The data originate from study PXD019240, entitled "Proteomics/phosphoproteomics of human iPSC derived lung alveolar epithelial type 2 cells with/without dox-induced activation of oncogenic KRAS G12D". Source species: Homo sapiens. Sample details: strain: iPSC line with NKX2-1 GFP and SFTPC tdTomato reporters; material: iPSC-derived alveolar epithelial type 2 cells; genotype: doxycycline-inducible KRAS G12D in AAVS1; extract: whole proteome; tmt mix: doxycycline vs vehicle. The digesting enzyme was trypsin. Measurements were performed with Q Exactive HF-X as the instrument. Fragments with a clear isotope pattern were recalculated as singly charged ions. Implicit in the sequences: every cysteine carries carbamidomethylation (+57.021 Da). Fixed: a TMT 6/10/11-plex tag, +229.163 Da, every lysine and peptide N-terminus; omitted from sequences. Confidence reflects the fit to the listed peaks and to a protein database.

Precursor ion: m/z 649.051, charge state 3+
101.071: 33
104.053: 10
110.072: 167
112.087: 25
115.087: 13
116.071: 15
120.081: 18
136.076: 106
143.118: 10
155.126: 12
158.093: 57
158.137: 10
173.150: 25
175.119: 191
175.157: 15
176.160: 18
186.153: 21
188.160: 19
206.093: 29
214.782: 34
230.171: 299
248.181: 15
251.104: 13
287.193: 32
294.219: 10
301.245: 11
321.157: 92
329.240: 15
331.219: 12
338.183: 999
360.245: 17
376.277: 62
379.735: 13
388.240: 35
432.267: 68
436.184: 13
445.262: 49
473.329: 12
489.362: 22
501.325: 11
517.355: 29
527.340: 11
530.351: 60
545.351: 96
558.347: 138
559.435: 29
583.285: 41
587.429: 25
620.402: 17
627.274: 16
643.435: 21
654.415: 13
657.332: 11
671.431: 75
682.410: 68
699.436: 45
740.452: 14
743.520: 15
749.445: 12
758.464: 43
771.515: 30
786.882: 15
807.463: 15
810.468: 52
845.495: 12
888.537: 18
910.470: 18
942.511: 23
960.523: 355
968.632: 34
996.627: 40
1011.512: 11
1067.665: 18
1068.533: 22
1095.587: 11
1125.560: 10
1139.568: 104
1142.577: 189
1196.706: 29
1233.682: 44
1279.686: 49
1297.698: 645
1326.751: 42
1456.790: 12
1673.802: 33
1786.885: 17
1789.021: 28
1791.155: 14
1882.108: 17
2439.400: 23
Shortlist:
1. KPSPQAEEMLK (prob. 90%)
Mods: only the fixed ones
Chemical formula: C78[13C]12H152N17[15N]3O24S
Bond coverage: 8 of 10
Source protein: MAD2L1-binding protein (MAD2L1BP, Q15013)
Species: Homo sapiens
Peak labels: 101.071 imm(Q), 104.053 imm(M), 230.171 cleaved tag, 294.219 b1++, 376.277 y1, 489.362 y2, 559.435 a1, 587.429 b1, 620.402 y3, 743.520 a3, 749.445 y4, 771.515 b3, 968.632 a5, 996.627 b5, 1067.665 b6, 1196.706 b7, 1456.790 b9